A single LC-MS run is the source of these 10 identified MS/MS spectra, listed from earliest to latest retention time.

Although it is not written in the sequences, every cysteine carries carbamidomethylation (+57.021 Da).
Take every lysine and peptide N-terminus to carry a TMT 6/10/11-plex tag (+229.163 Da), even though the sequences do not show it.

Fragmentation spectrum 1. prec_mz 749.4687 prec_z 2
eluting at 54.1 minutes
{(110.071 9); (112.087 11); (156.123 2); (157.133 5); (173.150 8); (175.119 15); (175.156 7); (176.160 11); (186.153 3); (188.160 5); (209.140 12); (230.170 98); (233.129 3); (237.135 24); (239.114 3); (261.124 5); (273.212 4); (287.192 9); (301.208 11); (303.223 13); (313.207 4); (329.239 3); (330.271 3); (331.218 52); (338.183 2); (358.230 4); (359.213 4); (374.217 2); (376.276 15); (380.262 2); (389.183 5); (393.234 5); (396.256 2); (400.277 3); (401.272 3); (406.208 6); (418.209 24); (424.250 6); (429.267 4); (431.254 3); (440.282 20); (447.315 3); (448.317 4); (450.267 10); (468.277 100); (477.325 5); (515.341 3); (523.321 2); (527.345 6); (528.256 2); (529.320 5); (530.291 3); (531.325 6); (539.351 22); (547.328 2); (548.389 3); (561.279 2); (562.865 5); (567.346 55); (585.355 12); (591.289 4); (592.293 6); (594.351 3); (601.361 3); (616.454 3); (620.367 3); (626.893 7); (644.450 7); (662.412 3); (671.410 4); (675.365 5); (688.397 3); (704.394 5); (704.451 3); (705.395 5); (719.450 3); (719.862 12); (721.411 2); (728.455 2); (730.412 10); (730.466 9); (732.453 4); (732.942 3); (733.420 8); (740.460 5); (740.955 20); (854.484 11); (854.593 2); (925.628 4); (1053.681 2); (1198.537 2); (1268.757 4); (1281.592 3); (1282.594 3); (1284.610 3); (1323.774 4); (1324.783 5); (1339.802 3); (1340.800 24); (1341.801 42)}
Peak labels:
| m/z | ion |
|---|---|
| 175.119 | y(1) +R |
| 374.217 | y(3) +QA |
| 854.484 | y(8) |
| 287.192 | b(1) +G |
| 644.450 | b(2) +K |
| 854.593 | b(4) +PL |
| 925.628 | b(5) +A |
| 1053.681 | b(6) +Q |
| 527.345 | b(6) 2+ |
| 562.865 | b(7) 2+ +A |
| 626.893 | b(8) 2+ +Q |
| 662.412 | b(9) 2+ +A |
| 616.454 | a(2) |
| 740.460 | precursor-H2O 2+ |
| 740.955 | precursor-NH3 2+ |
| 112.087 | immonium R-NH3 |
| 230.170 | tag ion |
Possible peptides:
1. GKPLAQAQAR 90%
Molecular formula: C60[13C]8H118N18[15N]2O17; Calculated mass: 1496.9193 Da; Observed mass: 1496.923 Da

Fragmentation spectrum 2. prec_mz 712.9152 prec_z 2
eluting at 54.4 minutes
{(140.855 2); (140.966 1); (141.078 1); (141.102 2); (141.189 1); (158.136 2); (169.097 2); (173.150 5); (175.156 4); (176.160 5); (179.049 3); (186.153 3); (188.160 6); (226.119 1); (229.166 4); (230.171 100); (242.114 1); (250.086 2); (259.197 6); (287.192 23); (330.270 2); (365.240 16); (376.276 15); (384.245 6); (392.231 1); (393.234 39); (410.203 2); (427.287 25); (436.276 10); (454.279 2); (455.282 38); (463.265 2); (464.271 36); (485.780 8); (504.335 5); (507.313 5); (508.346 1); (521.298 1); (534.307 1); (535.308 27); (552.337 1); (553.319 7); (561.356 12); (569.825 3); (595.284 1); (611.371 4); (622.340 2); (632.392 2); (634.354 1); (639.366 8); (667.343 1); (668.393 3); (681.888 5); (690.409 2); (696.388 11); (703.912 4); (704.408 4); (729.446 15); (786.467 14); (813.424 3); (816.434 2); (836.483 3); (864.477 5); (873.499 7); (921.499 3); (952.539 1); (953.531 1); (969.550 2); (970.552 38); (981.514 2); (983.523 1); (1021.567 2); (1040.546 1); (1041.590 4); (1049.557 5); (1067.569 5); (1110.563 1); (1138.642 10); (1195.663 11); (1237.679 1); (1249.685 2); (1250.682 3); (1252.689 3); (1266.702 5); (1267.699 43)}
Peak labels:
| m/z | ion |
|---|---|
| 376.276 | y(1) +K |
| 504.335 | y(2) +Q |
| 561.356 | y(3) +G |
| 632.392 | y(4) +A |
| 729.446 | y(5) +P |
| 786.467 | y(6) +G |
| 873.499 | y(7) +S |
| 970.552 | y(8) +P |
| 485.780 | y(8) 2+ |
| 1041.590 | y(9) +A |
| 521.298 | y(9) 2+ |
| 1138.642 | y(10) +P |
| 569.825 | y(10) 2+ |
| 287.192 | b(1) +G |
| 384.245 | b(2) +P |
| 455.282 | b(3) +A |
| 552.337 | b(4) +P |
| 639.366 | b(5) +S |
| 696.388 | b(6) +G |
| 864.477 | b(8) +PA |
| 921.499 | b(9) +G |
| 1049.557 | b(10) +Q |
| 952.539 | y(8)-H2O |
| 953.531 | y(8)-NH3 |
| 259.197 | a(1) |
| 427.287 | a(3) |
| 611.371 | a(5) |
| 668.393 | a(6) |
| 836.483 | a(8) |
| 1021.567 | a(10) |
| 703.912 | precursor-H2O 2+ |
| 704.408 | precursor-NH3 2+ |
| 141.102 | int(PA-CO) |
| 169.097 | int(PA) |
| 226.119 | int(GPA) |
| 242.114 | int(PSG) |
| 410.203 | int(PAPSG) |
| 230.171 | tag ion |
Possible peptides:
1. GPAPSGPAGQK 99%
Molecular formula: C57[13C]8H107N15[15N]2O18; Calculated mass: 1423.8189 Da; Observed mass: 1423.816 Da

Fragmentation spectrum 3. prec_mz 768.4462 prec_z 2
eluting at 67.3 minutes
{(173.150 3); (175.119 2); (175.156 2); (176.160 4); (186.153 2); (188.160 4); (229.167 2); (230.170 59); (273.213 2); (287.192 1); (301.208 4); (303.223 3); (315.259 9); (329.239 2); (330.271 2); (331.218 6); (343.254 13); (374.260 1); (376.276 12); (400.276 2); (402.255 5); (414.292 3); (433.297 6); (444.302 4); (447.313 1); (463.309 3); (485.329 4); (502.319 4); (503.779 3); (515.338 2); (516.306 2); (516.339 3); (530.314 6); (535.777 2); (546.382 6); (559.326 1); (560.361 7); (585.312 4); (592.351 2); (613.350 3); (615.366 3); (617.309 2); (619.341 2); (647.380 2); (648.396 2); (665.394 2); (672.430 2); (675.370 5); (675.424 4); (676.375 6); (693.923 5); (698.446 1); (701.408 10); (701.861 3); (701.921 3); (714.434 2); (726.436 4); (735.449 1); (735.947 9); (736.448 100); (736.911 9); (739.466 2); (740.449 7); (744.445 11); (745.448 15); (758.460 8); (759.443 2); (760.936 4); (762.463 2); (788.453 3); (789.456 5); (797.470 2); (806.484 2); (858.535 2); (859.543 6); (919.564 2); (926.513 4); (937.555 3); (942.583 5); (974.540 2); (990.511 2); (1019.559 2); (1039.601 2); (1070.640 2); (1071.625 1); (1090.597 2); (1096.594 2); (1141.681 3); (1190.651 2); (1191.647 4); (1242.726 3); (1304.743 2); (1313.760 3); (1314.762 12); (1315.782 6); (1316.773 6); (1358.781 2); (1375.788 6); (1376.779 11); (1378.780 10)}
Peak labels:
| m/z | ion |
|---|---|
| 376.276 | y(1) +K |
| 433.297 | y(2) +G |
| 546.382 | y(3) +L |
| 675.424 | y(4) +E |
| 859.543 | y(6) +LA |
| 331.218 | b(1) +T |
| 402.255 | b(2) +A |
| 530.314 | b(3) +Q |
| 990.511 | b(7) |
| 942.583 | y(7)-CH4SO |
| 1070.640 | y(8)-CH4SO |
| 1141.681 | y(9)-CH4SO |
| 613.350 | b(4)-CH4SO |
| 726.436 | b(5)-CH4SO |
| 797.470 | b(6)-CH4SO |
| 926.513 | b(7)-CH4SO |
| 1039.601 | b(8)-CH4SO |
| 303.223 | a(1) |
| 374.260 | a(2) |
| 502.319 | a(3) |
| 736.448 | precursor-CH4SO 2+ |
| 759.443 | precursor-H2O 2+ |
| 230.170 | tag ion |
Possible peptides:
1. TAQM[Oxidation]LAELGK 90%
Molecular formula: C61[13C]8H120N14[15N]2O20S; Calculated mass: 1534.8795 Da; Observed mass: 1534.878 Da

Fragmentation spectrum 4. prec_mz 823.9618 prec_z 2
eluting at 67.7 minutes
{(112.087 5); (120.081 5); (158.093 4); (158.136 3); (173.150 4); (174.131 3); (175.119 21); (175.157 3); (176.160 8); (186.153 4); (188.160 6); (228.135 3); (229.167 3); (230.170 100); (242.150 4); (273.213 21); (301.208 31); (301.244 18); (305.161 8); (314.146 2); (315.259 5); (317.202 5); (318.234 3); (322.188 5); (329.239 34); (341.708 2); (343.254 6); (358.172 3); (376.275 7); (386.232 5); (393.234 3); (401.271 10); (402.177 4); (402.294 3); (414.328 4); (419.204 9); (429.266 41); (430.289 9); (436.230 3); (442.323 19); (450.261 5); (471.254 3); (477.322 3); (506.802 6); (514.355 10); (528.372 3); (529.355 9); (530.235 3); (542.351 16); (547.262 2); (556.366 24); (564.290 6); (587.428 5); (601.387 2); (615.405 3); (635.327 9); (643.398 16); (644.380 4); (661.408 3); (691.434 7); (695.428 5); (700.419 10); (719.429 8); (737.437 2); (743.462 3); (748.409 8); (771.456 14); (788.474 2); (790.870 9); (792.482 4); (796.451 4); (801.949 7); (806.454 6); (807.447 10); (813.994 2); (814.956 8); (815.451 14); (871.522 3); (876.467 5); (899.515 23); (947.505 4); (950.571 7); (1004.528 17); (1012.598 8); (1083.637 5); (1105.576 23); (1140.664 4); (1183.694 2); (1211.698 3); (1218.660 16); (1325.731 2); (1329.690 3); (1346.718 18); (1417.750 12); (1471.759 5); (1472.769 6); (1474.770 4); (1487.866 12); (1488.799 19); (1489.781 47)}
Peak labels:
| m/z | ion |
|---|---|
| 175.119 | y(1) +R |
| 322.188 | y(2) +F |
| 436.230 | y(3) +N |
| 564.290 | y(5) +GA |
| 635.327 | y(6) +A |
| 748.409 | y(7) +L |
| 876.467 | y(8) +Q |
| 947.505 | y(9) +A |
| 1004.528 | y(10) +G |
| 1105.576 | y(11) +T |
| 1218.660 | y(12) +L |
| 1346.718 | y(13) +Q |
| 301.208 | b(1) +A |
| 429.266 | b(2) +Q |
| 542.351 | b(3) +L |
| 643.398 | b(4) +T |
| 700.419 | b(5) +G |
| 771.456 | b(6) +A |
| 899.515 | b(7) +Q |
| 1012.598 | b(8) +L |
| 1083.637 | b(9) +A |
| 1140.664 | b(10) +G |
| 1211.698 | b(11) +A |
| 1325.731 | b(12) +N |
| 158.093 | y(1)-NH3 |
| 305.161 | y(2)-NH3 |
| 419.204 | y(3)-NH3 |
| 547.262 | y(5)-NH3 |
| 1329.690 | y(13)-NH3 |
| 273.213 | a(1) |
| 401.271 | a(2) |
| 514.355 | a(3) |
| 615.405 | a(4) |
| 743.462 | a(6) |
| 871.522 | a(7) |
| 1183.694 | a(11) |
| 814.956 | precursor-H2O 2+ |
| 815.451 | precursor-NH3 2+ |
| 242.150 | int(QL) |
| 314.146 | int(AGAN) |
| 358.172 | int(TGAQ) |
| 112.087 | immonium R-NH3 |
| 120.081 | immonium F |
| 230.170 | tag ion |
Possible peptides:
1. AQLTGAQLAGANFR 99%
Molecular formula: C69[13C]4H120N21[15N]O21; Calculated mass: 1645.9103 Da; Observed mass: 1645.909 Da

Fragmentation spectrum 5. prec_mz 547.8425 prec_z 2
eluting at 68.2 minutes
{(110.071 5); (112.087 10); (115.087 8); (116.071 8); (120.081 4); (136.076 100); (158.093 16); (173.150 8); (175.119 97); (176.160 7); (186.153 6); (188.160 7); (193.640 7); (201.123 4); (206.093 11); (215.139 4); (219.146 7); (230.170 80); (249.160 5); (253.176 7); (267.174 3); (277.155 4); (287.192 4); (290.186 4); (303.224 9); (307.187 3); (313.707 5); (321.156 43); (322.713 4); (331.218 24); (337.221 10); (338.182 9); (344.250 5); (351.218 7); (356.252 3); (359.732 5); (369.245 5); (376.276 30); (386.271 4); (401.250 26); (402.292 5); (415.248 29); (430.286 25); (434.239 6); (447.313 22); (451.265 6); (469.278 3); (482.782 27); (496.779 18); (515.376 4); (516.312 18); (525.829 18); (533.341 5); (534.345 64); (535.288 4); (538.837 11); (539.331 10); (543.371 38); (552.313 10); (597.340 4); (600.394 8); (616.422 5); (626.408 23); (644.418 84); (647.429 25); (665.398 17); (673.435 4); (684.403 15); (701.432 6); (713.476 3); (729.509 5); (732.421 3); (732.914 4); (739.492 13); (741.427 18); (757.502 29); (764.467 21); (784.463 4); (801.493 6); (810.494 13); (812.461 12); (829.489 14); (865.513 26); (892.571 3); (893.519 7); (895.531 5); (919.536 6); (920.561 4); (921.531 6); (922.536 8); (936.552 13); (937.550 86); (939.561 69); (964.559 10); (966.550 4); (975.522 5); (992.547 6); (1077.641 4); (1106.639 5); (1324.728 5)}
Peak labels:
| m/z | ion |
|---|---|
| 175.119 | y(1) +R |
| 338.182 | y(2) +Y |
| 451.265 | y(3) +I |
| 552.313 | y(4) +T |
| 665.398 | y(5) +L |
| 764.467 | y(6) +V |
| 331.218 | b(1) +T |
| 430.286 | b(2) +V |
| 543.371 | b(3) +L |
| 644.418 | b(4) +T |
| 757.502 | b(5) +I |
| 920.561 | b(6) +Y |
| 158.093 | y(1)-NH3 |
| 321.156 | y(2)-NH3 |
| 434.239 | y(3)-NH3 |
| 535.288 | y(4)-NH3 |
| 626.408 | b(4)-H2O |
| 739.492 | b(5)-H2O |
| 303.224 | a(1) |
| 402.292 | a(2) |
| 515.376 | a(3) |
| 616.422 | a(4) |
| 729.509 | a(5) |
| 892.571 | a(6) |
| 538.837 | precursor-H2O 2+ |
| 539.331 | precursor-NH3 2+ |
| 112.087 | immonium R-NH3 |
| 136.076 | immonium Y |
| 230.170 | tag ion |
Possible peptides:
1. TVLTIYR 99%
Molecular formula: C48[13C]4H88N11[15N]O13; Calculated mass: 1093.6698 Da; Observed mass: 1093.670 Da
Looks chimeric with: RFPAQYLSAK, charge 3, m/z 547.00; its peaks: y(1) 376.276, y(2) 447.313, b(2) 533.341, y(3) 534.345, y(4) 647.429, b(4) 701.432, y(5) 810.494, b(5) 829.489, b(6) 992.547, y(8) 1106.639

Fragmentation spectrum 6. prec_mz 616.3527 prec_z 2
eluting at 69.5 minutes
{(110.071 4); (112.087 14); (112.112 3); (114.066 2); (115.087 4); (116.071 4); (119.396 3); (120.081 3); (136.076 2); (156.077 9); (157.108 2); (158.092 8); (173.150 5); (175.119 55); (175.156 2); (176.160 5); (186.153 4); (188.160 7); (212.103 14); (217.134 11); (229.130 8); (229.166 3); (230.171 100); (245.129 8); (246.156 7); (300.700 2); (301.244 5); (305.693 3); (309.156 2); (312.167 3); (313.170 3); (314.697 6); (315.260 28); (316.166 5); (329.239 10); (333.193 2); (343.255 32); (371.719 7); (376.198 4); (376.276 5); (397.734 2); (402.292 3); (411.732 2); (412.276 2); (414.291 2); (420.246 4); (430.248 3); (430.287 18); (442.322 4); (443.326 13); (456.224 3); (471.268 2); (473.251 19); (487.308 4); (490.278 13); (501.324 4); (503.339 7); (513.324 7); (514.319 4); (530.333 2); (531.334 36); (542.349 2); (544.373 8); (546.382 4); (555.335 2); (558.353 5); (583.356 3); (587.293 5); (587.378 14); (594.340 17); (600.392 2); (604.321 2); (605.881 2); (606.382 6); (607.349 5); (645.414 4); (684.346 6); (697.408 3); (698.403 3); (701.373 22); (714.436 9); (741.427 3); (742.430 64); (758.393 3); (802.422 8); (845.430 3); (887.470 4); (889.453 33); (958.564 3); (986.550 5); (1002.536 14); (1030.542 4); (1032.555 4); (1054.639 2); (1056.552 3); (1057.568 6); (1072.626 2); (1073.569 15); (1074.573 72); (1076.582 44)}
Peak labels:
| m/z | ion |
|---|---|
| 175.119 | y(1) +R |
| 246.156 | y(2) +A |
| 490.278 | y(4) +PF |
| 604.321 | y(5) +N |
| 701.373 | y(6) +P |
| 802.422 | y(7) +T |
| 889.453 | y(8) +S |
| 343.255 | b(1) +L |
| 430.287 | b(2) +S |
| 531.334 | b(3) +T |
| 742.430 | b(5) +PN |
| 986.550 | b(7) +PF |
| 157.108 | y(1)-H2O |
| 158.092 | y(1)-NH3 |
| 229.130 | y(2)-NH3 |
| 376.198 | y(3)-NH3 |
| 473.251 | y(4)-NH3 |
| 587.293 | y(5)-NH3 |
| 684.346 | y(6)-NH3 |
| 412.276 | b(2)-H2O |
| 513.324 | b(3)-H2O |
| 315.260 | a(1) |
| 402.292 | a(2) |
| 503.339 | a(3) |
| 714.436 | a(5) |
| 958.564 | a(7) |
| 607.349 | precursor-H2O 2+ |
| 212.103 | int(PN) |
| 217.134 | int(PF-CO) |
| 245.129 | int(PF) |
| 309.156 | int(PNP) |
| 316.166 | int(PFA) |
| 456.224 | int(PNPF) |
| 112.087 | immonium R-NH3 |
| 120.081 | immonium F |
| 230.171 | tag ion |
| 514.319 | b(3)-H2O isotope |
Possible peptides:
1. LSTPNPFAR 99%
Molecular formula: C53[13C]4H91N14[15N]O15; Calculated mass: 1230.6924 Da; Observed mass: 1230.691 Da

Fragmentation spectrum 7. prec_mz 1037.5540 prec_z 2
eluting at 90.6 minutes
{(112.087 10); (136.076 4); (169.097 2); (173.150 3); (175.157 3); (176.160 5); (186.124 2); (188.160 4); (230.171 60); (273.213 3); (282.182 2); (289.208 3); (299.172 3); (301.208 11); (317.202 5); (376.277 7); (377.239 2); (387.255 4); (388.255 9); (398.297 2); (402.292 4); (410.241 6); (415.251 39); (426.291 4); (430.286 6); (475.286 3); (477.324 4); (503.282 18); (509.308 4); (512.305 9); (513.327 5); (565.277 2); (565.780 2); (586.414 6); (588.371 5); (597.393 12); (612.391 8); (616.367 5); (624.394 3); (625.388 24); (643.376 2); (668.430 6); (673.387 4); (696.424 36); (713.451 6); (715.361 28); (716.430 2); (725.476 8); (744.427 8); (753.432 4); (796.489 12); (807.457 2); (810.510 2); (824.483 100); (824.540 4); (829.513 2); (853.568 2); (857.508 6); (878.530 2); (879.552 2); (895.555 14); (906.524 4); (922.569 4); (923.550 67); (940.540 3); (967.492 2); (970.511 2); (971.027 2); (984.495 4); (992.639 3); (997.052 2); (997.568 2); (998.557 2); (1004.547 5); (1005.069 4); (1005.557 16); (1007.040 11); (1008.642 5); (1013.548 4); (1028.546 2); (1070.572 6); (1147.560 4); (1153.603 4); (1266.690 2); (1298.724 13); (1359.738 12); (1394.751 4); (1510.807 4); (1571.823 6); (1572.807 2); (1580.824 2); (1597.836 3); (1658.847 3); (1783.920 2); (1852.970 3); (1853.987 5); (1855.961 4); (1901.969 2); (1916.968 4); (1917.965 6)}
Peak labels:
| m/z | ion |
|---|---|
| 376.277 | y(1) +K |
| 477.324 | y(2) +T |
| 624.394 | y(3) +F |
| 753.432 | y(4) +E |
| 1013.548 | y(6) +PY |
| 1070.572 | y(7) +G |
| 317.202 | b(1) +S |
| 430.286 | b(2) +L |
| 616.367 | b(3) +W |
| 673.387 | b(4) +G |
| 744.427 | b(5) +A |
| 857.508 | b(6) +L |
| 1004.547 | b(7) +M[Oxidation] |
| 1153.603 | y(8)-CH4SO |
| 1266.690 | y(9)-CH4SO |
| 1394.751 | y(11)-CH4SO |
| 1580.824 | y(12)-CH4SO |
| 940.540 | b(7)-CH4SO |
| 997.568 | b(8)-CH4SO |
| 289.208 | a(1) |
| 402.292 | a(2) |
| 588.371 | a(3) |
| 716.430 | a(5) |
| 829.513 | a(6) |
| 1005.557 | precursor-CH4SO 2+ |
| 1028.546 | precursor-H2O 2+ |
| 136.076 | immonium Y |
| 230.171 | tag ion |
| 998.557 | b(8)-CH4SO isotope |
Possible peptides:
1. SLWGALM[Oxidation]GPYEFTK 90%
Molecular formula: C92[13C]8H150N18[15N]2O25S; Calculated mass: 2073.1011 Da; Observed mass: 2073.093 Da

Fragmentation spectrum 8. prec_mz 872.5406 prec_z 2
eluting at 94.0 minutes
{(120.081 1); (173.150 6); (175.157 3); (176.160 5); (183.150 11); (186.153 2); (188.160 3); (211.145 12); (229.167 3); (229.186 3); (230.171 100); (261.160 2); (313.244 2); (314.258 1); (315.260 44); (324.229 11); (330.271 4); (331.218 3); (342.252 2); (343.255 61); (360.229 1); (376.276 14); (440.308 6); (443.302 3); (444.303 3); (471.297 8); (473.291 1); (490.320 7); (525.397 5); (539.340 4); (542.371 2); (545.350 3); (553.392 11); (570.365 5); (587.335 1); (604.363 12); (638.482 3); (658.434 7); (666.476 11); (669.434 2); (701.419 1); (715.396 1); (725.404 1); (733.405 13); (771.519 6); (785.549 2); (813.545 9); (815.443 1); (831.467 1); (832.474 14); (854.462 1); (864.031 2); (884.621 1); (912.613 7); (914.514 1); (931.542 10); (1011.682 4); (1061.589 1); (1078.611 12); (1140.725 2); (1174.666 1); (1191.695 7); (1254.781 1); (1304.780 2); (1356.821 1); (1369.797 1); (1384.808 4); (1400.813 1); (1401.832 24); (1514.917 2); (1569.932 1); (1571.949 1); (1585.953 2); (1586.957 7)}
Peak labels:
| m/z | ion |
|---|---|
| 376.276 | y(1) +K |
| 490.320 | y(2) +N |
| 604.363 | y(3) +N |
| 733.405 | y(4) +E |
| 832.474 | y(5) +V |
| 931.542 | y(6) +V |
| 1078.611 | y(7) +F |
| 1191.695 | y(8) +L |
| 1304.780 | y(9) +I |
| 1401.832 | y(10) +P |
| 701.419 | y(10) 2+ |
| 343.255 | b(1) +L |
| 440.308 | b(2) +P |
| 553.392 | b(3) +I |
| 666.476 | b(4) +L |
| 813.545 | b(5) +F |
| 912.613 | b(6) +V |
| 1011.682 | b(7) +V |
| 1140.725 | b(8) +E |
| 473.291 | y(2)-NH3 |
| 587.335 | y(3)-NH3 |
| 715.396 | y(4)-H2O |
| 815.443 | y(5)-NH3 |
| 914.514 | y(6)-NH3 |
| 1061.589 | y(7)-NH3 |
| 1174.666 | y(8)-NH3 |
| 1384.808 | y(10)-NH3 |
| 315.260 | a(1) |
| 525.397 | a(3) |
| 638.482 | a(4) |
| 785.549 | a(5) |
| 884.621 | a(6) |
| 864.031 | precursor-NH3 2+ |
| 183.150 | int(PI-CO) |
| 211.145 | int(PI) |
| 261.160 | int(LF) |
| 324.229 | int(PIL) |
| 360.229 | int(LFV) |
| 471.297 | int(PILF) |
| 570.365 | int(PILFV) |
| 669.434 | int(PILFVV) |
| 120.081 | immonium F |
| 230.171 | tag ion |
Possible peptides:
1. LPILFVVENNK 99%
Molecular formula: C77[13C]8H140N16[15N]2O20; Calculated mass: 1743.0700 Da; Observed mass: 1743.067 Da

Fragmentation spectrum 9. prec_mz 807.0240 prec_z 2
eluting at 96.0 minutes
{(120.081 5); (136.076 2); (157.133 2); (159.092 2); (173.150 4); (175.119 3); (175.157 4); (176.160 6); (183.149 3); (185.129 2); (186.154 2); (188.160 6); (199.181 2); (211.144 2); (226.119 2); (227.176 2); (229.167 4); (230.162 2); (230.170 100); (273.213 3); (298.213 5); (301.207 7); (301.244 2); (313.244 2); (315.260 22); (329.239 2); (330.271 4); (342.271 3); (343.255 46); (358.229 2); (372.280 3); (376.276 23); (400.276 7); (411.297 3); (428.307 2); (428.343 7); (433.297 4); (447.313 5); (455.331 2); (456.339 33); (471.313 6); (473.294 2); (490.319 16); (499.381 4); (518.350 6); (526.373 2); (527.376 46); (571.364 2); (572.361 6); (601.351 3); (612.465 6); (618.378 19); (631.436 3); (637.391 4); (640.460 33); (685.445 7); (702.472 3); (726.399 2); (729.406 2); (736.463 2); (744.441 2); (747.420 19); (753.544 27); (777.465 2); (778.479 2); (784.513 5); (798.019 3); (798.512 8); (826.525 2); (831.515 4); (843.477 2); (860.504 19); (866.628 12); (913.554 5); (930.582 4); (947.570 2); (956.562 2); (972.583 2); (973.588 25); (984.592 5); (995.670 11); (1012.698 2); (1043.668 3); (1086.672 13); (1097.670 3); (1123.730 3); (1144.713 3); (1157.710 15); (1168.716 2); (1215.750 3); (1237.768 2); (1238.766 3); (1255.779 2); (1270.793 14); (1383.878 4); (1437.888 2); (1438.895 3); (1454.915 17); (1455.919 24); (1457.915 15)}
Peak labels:
| m/z | ion |
|---|---|
| 376.276 | y(1) +K |
| 490.319 | y(2) +N |
| 618.378 | y(3) +Q |
| 747.420 | y(4) +E |
| 860.504 | y(5) +L |
| 973.588 | y(6) +L |
| 1086.672 | y(7) +I |
| 1157.710 | y(8) +A |
| 1270.793 | y(9) +L |
| 343.255 | b(1) +L |
| 456.339 | b(2) +L |
| 527.376 | b(3) +A |
| 640.460 | b(4) +I |
| 753.544 | b(5) +L |
| 866.628 | b(6) +L |
| 995.670 | b(7) +E |
| 1123.730 | b(8) +Q |
| 1237.768 | b(9) +N |
| 473.294 | y(2)-NH3 |
| 601.351 | y(3)-NH3 |
| 729.406 | y(4)-H2O |
| 843.477 | y(5)-NH3 |
| 956.562 | y(6)-NH3 |
| 315.260 | a(1) |
| 428.343 | a(2) |
| 499.381 | a(3) |
| 612.465 | a(4) |
| 798.019 | precursor-H2O 2+ |
| 798.512 | precursor-NH3 2+ |
| 157.133 | int(LA-CO) |
| 185.129 | int(LA) |
| 199.181 | int(IL-CO) |
| 227.176 | int(IL) |
| 298.213 | int(LAI) |
| 411.297 | int(LAIL) |
| 230.170 | tag ion |
| 1238.766 | b(9) isotope |
Possible peptides:
1. LLAILLEQNK 99%
Molecular formula: C69[13C]8H135N15[15N]2O19; Calculated mass: 1612.0329 Da; Observed mass: 1612.033 Da

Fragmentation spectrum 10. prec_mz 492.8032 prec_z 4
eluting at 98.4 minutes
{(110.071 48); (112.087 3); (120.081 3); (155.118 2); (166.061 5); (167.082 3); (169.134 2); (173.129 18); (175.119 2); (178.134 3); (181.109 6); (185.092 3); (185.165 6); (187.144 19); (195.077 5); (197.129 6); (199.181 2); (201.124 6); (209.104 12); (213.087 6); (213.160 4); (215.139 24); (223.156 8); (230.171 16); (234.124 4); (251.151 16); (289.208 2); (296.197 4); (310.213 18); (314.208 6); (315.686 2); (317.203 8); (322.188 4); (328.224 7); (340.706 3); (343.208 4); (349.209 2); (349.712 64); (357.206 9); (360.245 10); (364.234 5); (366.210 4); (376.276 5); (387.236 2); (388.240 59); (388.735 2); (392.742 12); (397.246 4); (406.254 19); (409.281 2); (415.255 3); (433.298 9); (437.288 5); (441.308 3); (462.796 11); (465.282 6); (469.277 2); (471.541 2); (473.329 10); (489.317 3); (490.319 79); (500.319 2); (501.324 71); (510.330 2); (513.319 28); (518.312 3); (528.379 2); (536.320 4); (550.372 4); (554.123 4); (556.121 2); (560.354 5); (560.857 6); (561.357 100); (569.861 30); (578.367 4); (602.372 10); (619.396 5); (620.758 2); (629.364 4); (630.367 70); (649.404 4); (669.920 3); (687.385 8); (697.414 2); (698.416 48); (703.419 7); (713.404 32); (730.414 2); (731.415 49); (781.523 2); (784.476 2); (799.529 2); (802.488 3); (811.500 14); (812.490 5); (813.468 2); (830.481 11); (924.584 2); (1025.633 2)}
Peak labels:
| m/z | ion |
|---|---|
| 376.276 | y(1) +K |
| 433.298 | y(2) +G |
| 490.319 | y(3) +G |
| 561.357 | y(4) +A |
| 698.416 | y(5) +H |
| 349.712 | y(5) 2+ |
| 811.500 | y(6) +L |
| 406.254 | y(6) 2+ |
| 924.584 | y(7) +I |
| 462.796 | y(7) 2+ |
| 1025.633 | y(8) +T |
| 513.319 | y(8) 2+ |
| 569.861 | y(9) 2+ +L |
| 619.396 | y(10) 2+ +V |
| 669.920 | y(11) 2+ +T |
| 317.203 | b(1) +S |
| 388.240 | b(2) +A |
| 501.324 | b(3) +L |
| 630.367 | b(4) +E |
| 731.415 | b(5) +T |
| 830.481 | b(6) +V |
| 560.857 | y(9)-H2O 2+ |
| 713.404 | b(5)-H2O |
| 289.208 | a(1) |
| 360.245 | a(2) |
| 473.329 | a(3) |
| 602.372 | a(4) |
| 703.419 | a(5) |
| 802.488 | a(6) |
| 173.129 | int(TV-CO) |
| 181.109 | int(HA-CO) |
| 185.165 | int(VL-CO) |
| 187.144 | int(LT-CO) |
| 197.129 | int(LT-H2O) |
| 201.124 | int(TV) |
| 209.104 | int(HA) |
| 213.160 | int(VL) |
| 215.139 | int(LT) |
| 223.156 | int(LH-CO) |
| 251.151 | int(LH) |
| 296.197 | int(TVL-H2O) |
| 310.213 | int(LTI-H2O) |
| 314.208 | int(TVL) |
| 322.188 | int(LHA) |
| 328.224 | int(LTI) |
| 364.234 | int(ILH) |
| 415.255 | int(TVLT) |
| 441.308 | int(LTIL) |
| 465.282 | int(TILH) |
| 110.071 | immonium H |
| 230.171 | tag ion |
| 812.490 | y(6) isotope |
Possible peptides:
1. SALETVLTILHAGGK 99%
Molecular formula: C83[13C]8H156N20[15N]2O25; Calculated mass: 1967.1821 Da; Observed mass: 1967.184 Da

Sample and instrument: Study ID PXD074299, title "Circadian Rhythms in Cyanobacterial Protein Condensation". In terms of species, the sample is from Synechococcus elongatus PCC 7942 = FACHB-805. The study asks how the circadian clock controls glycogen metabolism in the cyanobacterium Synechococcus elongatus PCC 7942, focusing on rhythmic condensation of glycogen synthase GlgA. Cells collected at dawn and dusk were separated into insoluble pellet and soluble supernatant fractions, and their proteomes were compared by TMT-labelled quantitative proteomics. Conditions of this sample: strain: PCC 7942; time: dusk; extract: insoluble pellet fraction. Digestion enzyme: trypsin. Instrument and fragmentation method: Orbitrap Fusion Lumos, HCD.